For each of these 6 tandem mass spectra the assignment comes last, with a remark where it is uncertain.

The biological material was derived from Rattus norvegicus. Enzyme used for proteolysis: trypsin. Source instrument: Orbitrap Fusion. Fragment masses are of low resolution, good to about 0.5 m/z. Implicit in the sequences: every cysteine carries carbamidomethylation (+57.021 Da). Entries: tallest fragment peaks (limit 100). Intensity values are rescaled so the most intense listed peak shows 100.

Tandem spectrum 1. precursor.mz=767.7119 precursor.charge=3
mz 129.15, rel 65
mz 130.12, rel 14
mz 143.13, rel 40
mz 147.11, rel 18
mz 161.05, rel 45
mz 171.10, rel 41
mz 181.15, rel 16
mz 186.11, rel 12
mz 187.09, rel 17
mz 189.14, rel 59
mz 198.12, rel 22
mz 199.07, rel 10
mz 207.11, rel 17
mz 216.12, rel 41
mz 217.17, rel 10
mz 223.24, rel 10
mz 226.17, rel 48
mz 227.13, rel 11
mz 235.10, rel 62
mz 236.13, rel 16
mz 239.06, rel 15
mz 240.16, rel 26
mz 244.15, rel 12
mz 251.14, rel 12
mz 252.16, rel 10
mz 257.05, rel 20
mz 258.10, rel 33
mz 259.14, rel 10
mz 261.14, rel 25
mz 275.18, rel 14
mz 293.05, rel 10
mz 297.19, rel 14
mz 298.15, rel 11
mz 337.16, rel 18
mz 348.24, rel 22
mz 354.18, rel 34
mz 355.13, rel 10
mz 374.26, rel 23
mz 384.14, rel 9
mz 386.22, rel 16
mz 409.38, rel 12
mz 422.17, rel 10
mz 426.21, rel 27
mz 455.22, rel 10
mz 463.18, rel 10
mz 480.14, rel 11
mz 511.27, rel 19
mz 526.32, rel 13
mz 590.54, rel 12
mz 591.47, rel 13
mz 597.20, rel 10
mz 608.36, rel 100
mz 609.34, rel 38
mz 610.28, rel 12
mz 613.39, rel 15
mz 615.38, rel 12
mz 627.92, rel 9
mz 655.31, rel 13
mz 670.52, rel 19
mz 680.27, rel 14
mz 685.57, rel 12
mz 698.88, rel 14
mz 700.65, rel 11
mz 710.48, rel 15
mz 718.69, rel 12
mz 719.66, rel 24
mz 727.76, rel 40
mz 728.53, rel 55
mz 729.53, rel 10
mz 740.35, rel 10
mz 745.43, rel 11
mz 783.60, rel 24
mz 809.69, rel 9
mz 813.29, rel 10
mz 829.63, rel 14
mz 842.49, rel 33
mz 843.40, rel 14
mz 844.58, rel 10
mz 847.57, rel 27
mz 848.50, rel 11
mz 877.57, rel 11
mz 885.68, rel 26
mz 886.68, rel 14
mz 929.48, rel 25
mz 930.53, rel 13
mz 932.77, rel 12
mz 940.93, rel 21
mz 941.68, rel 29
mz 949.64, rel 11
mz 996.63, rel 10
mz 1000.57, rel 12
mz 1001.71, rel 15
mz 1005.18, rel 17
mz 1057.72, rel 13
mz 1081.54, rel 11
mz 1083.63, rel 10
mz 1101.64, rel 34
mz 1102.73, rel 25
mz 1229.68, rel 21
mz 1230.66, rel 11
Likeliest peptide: STSQQGEEPQKTASPHPHLNK
Confidence in the match: high
Alternatives: none close
Fragment assignments: y1-H2O = 129.15, y1 = 147.11, a2 = 161.05, b2-H2O = 171.10, b2 = 189.14, y2-NH3 = 244.15, b3-H2O = 258.10, y2 = 261.14, y3 = 374.26, b4-H2O = 386.22, y4 = 511.27, y5 = 608.36, y5 isotope = 609.34, y11^2+ = 615.38, y13^2+ = 727.76, y6 = 745.43, y7 = 842.49, y7 isotope = 843.40, b16^2+ = 847.57, y16^2+ = 885.68, y8 = 929.48, y8 isotope = 930.53, y17^2+ = 949.64, y9 = 1000.57, y10 = 1101.64, y10 isotope = 1102.73, y11 = 1229.68, y11 isotope = 1230.66

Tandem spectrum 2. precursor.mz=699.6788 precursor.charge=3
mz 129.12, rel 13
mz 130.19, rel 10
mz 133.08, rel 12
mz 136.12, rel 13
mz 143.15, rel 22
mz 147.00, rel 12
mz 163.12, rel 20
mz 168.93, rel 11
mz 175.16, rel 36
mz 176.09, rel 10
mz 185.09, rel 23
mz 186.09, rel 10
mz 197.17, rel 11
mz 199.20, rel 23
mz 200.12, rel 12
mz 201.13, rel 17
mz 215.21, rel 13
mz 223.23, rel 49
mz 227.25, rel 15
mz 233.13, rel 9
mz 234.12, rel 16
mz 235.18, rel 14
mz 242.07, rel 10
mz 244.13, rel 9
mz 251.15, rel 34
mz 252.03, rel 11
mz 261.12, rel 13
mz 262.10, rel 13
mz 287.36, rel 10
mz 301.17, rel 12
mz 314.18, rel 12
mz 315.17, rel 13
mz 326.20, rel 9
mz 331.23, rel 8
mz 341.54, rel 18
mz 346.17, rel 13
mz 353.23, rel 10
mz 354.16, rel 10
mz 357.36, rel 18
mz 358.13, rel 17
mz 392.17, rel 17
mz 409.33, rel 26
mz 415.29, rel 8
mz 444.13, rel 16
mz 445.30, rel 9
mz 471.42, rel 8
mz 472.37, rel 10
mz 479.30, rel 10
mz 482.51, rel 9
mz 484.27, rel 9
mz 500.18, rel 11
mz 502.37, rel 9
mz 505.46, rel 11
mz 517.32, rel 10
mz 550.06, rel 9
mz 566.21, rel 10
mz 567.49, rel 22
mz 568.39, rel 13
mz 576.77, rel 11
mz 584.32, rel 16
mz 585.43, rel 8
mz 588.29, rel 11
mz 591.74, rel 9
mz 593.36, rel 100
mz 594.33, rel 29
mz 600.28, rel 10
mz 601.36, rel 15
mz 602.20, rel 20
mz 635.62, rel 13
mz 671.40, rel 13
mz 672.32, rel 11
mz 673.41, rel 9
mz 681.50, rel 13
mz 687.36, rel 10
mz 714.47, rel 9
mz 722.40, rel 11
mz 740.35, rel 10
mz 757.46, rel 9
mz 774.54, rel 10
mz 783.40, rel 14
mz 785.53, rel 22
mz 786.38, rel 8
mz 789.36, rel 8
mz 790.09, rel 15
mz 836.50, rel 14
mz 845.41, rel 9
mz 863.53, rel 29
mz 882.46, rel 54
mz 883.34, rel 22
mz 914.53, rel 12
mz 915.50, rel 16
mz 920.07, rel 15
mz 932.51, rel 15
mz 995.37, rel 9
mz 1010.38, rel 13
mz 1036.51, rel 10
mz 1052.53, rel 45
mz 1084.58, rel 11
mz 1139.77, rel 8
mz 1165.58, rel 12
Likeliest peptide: QGANFTLAELGICEPSPHR
Confidence in the match: high
Alternatives: none close
Fragment assignments: y1 = 175.16, b4-H2O = 353.23, b4-NH3 = 354.16, y3 = 409.33, y4-NH3 = 479.30, y5 = 593.36, y5 isotope = 594.33, b6-H2O = 601.36, y6 = 722.40, y7 = 882.46, y7 isotope = 883.34, b9 = 932.51, y9 = 1052.53, b11-H2O = 1084.58, y10 = 1165.58

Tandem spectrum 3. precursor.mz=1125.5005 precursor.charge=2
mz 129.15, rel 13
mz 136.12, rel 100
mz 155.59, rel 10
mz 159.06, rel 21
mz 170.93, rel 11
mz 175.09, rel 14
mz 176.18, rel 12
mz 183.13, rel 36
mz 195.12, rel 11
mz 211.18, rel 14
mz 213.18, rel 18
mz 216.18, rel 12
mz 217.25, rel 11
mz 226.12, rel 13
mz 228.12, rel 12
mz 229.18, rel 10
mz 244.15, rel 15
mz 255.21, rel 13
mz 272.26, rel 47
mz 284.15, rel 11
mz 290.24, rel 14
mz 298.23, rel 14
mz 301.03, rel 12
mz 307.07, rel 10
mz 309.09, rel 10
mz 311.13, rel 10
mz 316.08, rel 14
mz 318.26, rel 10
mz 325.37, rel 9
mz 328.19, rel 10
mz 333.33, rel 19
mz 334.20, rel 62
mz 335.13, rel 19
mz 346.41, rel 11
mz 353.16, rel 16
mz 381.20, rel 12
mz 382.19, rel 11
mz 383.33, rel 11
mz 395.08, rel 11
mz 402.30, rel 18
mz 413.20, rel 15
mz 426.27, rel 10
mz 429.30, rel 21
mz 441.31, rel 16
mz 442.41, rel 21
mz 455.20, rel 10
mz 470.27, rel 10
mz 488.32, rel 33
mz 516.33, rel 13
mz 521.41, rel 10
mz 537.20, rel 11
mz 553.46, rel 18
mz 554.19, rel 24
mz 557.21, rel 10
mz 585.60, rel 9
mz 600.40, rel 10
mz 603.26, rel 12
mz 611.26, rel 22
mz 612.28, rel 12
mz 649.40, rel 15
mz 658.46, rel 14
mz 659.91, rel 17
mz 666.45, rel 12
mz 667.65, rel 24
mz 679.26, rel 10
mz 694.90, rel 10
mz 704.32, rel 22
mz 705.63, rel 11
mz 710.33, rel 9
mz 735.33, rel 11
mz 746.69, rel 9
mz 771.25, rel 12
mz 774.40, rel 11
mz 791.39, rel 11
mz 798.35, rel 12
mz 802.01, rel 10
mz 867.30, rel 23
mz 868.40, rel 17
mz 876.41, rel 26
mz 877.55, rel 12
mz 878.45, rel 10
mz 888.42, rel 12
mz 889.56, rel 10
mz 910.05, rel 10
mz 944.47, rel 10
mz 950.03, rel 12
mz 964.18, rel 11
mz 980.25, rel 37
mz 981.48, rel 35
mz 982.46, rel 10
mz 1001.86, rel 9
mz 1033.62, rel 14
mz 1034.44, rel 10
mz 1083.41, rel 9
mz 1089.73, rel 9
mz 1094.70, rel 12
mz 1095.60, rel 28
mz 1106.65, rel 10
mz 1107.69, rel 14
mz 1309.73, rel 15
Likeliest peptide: no confident match

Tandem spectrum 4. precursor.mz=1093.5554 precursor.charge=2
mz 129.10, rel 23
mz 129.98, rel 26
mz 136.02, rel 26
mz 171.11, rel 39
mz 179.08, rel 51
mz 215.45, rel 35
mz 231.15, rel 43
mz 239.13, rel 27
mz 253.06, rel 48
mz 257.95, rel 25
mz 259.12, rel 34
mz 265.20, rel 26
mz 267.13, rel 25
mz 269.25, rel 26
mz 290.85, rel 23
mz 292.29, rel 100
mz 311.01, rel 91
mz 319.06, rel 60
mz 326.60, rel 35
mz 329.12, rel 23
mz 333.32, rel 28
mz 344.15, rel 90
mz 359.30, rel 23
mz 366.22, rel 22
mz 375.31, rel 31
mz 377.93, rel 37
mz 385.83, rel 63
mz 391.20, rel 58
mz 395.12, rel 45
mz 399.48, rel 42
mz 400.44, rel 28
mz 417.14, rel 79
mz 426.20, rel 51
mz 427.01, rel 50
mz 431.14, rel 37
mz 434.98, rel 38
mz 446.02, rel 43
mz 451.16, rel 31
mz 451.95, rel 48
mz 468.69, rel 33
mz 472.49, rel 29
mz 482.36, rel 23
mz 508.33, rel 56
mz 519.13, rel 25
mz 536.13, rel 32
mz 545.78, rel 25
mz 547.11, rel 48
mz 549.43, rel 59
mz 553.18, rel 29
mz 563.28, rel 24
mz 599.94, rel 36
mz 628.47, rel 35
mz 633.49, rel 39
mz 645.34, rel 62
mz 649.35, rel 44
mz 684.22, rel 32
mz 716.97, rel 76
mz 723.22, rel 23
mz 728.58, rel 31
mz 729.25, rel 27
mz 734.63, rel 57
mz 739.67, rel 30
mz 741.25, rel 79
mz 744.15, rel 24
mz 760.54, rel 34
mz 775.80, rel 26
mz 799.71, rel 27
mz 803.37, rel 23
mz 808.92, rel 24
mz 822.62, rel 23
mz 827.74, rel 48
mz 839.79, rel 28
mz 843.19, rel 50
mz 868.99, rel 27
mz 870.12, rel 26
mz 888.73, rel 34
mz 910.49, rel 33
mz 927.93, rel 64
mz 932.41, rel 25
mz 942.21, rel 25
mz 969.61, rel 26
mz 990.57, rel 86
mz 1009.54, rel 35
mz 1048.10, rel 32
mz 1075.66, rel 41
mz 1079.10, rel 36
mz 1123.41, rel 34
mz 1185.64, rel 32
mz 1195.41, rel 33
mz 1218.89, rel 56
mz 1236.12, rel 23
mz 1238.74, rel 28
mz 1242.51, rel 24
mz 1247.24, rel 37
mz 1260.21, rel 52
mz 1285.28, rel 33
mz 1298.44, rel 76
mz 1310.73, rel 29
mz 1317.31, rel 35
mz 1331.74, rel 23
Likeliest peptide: not identified

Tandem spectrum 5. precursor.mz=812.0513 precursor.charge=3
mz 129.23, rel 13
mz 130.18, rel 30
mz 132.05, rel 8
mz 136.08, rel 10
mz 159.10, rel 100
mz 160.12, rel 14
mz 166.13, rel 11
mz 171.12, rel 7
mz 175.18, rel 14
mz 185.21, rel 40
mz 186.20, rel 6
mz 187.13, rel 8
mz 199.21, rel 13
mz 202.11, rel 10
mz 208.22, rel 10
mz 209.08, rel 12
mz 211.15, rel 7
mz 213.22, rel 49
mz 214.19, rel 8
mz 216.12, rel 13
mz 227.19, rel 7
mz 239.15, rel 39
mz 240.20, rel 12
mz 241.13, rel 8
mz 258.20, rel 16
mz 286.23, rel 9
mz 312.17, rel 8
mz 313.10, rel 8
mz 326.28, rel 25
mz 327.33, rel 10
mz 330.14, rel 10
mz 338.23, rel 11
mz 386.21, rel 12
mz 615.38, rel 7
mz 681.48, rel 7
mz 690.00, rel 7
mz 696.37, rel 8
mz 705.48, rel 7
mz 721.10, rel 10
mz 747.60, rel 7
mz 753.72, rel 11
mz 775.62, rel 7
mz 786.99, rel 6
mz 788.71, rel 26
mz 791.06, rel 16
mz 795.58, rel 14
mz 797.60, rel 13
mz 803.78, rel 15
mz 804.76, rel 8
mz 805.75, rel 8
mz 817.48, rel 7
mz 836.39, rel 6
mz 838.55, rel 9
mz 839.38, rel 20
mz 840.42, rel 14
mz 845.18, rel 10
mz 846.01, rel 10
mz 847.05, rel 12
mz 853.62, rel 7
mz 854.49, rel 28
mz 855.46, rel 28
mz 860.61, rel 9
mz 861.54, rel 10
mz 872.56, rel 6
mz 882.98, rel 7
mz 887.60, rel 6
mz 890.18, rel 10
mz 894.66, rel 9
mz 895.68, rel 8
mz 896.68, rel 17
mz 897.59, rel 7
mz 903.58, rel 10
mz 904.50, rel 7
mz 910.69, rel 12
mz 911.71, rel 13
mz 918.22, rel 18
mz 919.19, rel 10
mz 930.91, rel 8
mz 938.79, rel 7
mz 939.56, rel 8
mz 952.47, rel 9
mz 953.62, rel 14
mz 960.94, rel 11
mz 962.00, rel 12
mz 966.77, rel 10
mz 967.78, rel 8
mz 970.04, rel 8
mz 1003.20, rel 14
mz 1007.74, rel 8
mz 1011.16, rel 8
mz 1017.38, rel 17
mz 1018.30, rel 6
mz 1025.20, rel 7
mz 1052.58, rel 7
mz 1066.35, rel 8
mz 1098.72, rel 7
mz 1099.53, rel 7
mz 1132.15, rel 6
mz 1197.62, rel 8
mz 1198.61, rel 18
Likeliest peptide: not identified

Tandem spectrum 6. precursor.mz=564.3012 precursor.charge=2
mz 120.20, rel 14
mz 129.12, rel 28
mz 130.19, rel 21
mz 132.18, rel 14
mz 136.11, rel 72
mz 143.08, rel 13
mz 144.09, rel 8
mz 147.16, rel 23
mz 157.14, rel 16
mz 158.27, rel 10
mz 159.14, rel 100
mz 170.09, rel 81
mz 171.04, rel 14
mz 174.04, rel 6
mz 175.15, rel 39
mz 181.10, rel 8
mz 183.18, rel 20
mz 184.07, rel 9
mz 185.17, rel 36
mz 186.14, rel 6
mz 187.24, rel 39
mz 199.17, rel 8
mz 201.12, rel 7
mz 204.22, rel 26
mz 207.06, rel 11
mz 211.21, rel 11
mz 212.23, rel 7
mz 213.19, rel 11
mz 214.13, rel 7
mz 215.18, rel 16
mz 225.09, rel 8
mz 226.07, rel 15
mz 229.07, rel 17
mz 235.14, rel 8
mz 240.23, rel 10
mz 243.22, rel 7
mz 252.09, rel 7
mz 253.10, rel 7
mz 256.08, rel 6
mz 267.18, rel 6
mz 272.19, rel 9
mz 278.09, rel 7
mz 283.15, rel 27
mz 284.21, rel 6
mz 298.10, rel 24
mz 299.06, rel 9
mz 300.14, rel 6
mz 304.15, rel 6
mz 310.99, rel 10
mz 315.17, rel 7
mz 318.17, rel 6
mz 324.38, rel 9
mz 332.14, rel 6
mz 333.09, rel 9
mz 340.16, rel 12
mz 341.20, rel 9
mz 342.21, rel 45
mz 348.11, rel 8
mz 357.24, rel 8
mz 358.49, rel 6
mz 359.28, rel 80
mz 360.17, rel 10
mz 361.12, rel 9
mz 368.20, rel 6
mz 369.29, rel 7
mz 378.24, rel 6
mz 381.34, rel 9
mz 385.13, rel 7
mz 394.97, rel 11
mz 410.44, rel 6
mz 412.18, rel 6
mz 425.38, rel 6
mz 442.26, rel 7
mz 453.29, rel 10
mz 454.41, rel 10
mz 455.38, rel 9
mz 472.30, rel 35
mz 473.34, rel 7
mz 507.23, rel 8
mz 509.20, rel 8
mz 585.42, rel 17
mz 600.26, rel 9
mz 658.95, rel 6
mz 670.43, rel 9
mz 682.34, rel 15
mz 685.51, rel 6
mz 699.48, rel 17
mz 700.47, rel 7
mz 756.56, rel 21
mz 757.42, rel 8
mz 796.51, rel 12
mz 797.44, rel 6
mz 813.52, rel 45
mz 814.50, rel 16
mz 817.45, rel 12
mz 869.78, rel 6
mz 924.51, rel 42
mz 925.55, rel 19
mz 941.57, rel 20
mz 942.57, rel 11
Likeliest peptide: WQNNLLPSR
Confidence in the match: high
Alternatives: none close
Fragment assignments: y1-H2O = 157.14, y1 = 175.15, b2-NH3 = 298.10, b2 = 315.17, y3-NH3 = 342.21, y3 = 359.28, y3 isotope = 360.17, b3-NH3 = 412.18, y4 = 472.30, y4 isotope = 473.34, y5 = 585.42, y6 = 699.48, y6 isotope = 700.47, y7-NH3 = 796.51, y7-NH3 isotope = 797.44, y7 = 813.52, y7 isotope = 814.50, y8-NH3 = 924.51, y8-NH3 isotope = 925.55, y8 = 941.57, y8 isotope = 942.57